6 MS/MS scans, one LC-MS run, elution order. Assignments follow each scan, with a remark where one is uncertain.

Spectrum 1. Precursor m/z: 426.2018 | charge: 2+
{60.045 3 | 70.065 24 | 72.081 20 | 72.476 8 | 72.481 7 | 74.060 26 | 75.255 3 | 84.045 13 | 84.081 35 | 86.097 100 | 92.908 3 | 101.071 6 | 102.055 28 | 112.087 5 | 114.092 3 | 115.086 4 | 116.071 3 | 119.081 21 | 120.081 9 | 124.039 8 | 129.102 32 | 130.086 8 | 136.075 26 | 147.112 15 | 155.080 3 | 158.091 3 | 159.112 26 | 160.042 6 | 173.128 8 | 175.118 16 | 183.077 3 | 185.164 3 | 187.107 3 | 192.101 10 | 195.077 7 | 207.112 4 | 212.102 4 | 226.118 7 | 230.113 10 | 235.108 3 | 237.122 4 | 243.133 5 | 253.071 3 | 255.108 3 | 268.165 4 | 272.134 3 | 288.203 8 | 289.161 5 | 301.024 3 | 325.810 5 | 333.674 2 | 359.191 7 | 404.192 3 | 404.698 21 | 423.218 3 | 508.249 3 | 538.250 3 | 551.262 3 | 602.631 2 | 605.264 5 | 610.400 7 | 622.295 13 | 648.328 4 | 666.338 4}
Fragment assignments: 289.161 y2 +RN; 404.192 y3 +D; 551.262 y4 +F; 622.295 y5 +A; 230.113 b2 +TQ; 272.134 y2-NH3; 605.264 y5-NH3; 212.102 b2-H2O; 74.060 a1; 84.045 imm(Q-NH3); 101.071 imm(Q); 112.087 imm(R-NH3); 120.081 imm(F)
Interpretation: TQAFDRN, likely
Precursor neutral mass: 850.389 Da

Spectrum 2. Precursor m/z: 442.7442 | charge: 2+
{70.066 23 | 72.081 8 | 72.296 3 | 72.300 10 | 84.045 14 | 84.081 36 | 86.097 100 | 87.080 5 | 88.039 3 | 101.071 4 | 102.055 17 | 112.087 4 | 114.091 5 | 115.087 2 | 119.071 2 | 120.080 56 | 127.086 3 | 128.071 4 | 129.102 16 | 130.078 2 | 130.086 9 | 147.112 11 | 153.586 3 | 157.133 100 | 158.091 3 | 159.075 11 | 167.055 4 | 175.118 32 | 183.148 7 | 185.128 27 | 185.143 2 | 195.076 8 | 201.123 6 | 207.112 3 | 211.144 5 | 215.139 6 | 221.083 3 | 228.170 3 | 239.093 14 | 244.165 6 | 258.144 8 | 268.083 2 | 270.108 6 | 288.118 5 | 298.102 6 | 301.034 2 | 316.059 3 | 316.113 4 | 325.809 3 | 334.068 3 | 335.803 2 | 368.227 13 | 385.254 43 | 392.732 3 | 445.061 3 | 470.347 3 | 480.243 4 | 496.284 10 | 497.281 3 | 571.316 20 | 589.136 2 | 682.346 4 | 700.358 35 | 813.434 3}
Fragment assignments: 175.118 y1 +R; 385.254 y3 +PI; 571.316 y4 +E(cam); 700.358 y5 +E; 813.434 y6 +L; 185.128 b2 +AL; 158.091 y1-NH3; 368.227 y3-NH3; 682.346 y5-H2O; 157.133 a2; 183.148 PI-CO internal; 211.144 PI internal; 288.118 EE(cam)-CO internal; 298.102 EE(cam)-H2O internal; 316.113 EE(cam) internal; 70.066 imm(P); 84.045 imm(E-H2O); 86.097 imm(L/I); 102.055 imm(E); 112.087 imm(R-NH3)
Interpretation: ALEE(cam)PIR, likely; ALE(cam)EPIR, long shot
Precursor neutral mass: 883.474 Da

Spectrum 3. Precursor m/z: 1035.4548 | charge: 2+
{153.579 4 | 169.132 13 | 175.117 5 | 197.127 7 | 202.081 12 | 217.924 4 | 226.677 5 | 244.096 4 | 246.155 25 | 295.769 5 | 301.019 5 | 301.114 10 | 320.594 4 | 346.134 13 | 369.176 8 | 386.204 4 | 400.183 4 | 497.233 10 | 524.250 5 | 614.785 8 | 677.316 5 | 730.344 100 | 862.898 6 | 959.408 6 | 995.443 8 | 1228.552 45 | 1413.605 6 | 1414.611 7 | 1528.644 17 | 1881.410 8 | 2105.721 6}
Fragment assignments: 175.117 y1 +R; 246.155 y2 +A; 730.344 y7; 959.408 y9 +ND; 1228.552 y12 +PTA; 614.785 y12^2+; 1413.605 y14 +GQ; 1528.644 y15 +N(deam); 862.898 y17^2+ +PV; 202.081 b2 +NS; 346.134 b4 +GS; 524.250 b6-H2O; 169.132 PV-CO internal; 197.127 PV internal; 301.114 N(deam)GQ internal; 369.176 PVN(deam)G internal; 400.183 VN(deam)GQ internal; 497.233 PVN(deam)GQ internal; 1414.611 y14 13C
Interpretation: NSGSPVN(deam)GQPTANDPGQSDAR, likely; NSGSPVNGQ(deam)PTANDPGQSDAR, long shot
Precursor neutral mass: 2068.895 Da

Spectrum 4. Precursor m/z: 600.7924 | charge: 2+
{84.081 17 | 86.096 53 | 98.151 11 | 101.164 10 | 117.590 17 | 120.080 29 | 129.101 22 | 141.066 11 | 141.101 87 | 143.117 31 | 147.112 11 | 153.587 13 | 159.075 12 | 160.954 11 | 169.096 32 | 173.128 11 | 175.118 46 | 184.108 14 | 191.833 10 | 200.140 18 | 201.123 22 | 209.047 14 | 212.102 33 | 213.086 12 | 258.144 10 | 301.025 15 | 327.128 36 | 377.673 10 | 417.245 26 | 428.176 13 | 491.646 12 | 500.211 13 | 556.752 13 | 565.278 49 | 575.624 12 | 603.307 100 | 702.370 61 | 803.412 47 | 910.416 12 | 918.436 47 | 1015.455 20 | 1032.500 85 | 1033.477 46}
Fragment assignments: 175.118 y1 +R; 417.245 y3 +LE; 603.307 y5 +GE; 702.370 y6 +V; 803.412 y7 +T; 918.436 y8 +N(deam); 1032.500 y9 +N; 565.278 y10^2+ +P; 169.096 b2 +AP; 1015.455 y9-NH3; 141.101 a2; 173.128 TV-CO internal; 184.108 PN-CO internal; 201.123 TV internal; 212.102 PN internal; 258.144 TVG internal; 327.128 PNN(deam) internal; 428.176 PNN(deam)T internal; 86.096 imm(L/I)
Interpretation: APNN(deam)TVGELER, very likely
Modifications: deamidation on N4
Calculated mass: 1199.5782 Da
Error: -6.6 ppm
Matched intensity: 67%
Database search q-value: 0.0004
Precursor neutral mass: 1199.570 Da
Residues whose order the peaks leave open: G7-E8, L9-E10

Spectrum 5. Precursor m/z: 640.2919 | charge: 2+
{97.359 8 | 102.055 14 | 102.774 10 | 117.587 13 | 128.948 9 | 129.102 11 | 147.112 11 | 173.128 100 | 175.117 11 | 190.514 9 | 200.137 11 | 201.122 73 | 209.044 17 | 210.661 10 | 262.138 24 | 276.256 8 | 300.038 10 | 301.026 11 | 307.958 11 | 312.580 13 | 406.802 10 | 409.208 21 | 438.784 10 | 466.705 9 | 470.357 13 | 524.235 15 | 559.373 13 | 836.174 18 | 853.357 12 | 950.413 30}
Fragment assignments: 147.112 y1 +K; 262.138 y2 +D; 409.208 y3 +F; 524.235 y4 +N(deam); 853.357 y7 +NQS; 950.413 y8 +P; 201.122 b2 +SL; 129.102 y1-H2O; 466.705 y8-H2O^2+; 173.128 a2; 102.055 imm(E)
Interpretation: SLEPNQSN(deam)FDK, very likely; SLEPN(deam)QSNFDK, long shot
Modifications: deamidation on N8
Calculated mass: 1278.5728 Da
Error: -2.8 ppm
Matched intensity: 60%
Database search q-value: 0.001
Precursor neutral mass: 1278.569 Da
Residues whose order the peaks leave open: S1-L2, N5-S7

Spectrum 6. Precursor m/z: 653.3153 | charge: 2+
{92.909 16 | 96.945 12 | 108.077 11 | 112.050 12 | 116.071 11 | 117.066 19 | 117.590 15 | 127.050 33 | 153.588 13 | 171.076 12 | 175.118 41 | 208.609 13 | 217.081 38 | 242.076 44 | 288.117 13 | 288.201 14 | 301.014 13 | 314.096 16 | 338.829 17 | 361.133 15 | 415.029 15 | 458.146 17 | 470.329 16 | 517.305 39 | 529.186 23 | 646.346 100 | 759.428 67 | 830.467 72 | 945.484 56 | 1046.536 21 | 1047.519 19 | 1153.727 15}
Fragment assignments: 175.118 y1 +R; 288.201 y2 +I; 517.305 y4 +QT; 646.346 y5 +E; 759.428 y6 +I; 830.467 y7 +A; 945.484 y8 +D; 1046.536 y9 +T; 361.133 b4; 127.050 b2-H2O; 242.076 b3-H2O; 458.146 b5-H2O; 529.186 b6-H2O; 117.066 a2; 217.081 DT internal; 288.117 TDA internal
Interpretation: GSDTDAIEQTIR, near certain
Modifications: none
Calculated mass: 1304.6208 Da
Error: -3.7 ppm
Matched intensity: 73%
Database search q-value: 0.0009
Precursor neutral mass: 1304.616 Da
Cleavage: one end was not made by the enzyme
Residues whose order the peaks leave open: G1-D3, Q9-T10

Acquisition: The sample comes from Nitrospira moscoviensis. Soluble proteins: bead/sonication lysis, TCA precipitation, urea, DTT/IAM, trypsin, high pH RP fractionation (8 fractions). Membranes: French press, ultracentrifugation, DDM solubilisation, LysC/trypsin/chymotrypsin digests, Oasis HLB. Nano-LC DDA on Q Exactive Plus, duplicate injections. Digestion of the proteins employed trypsin.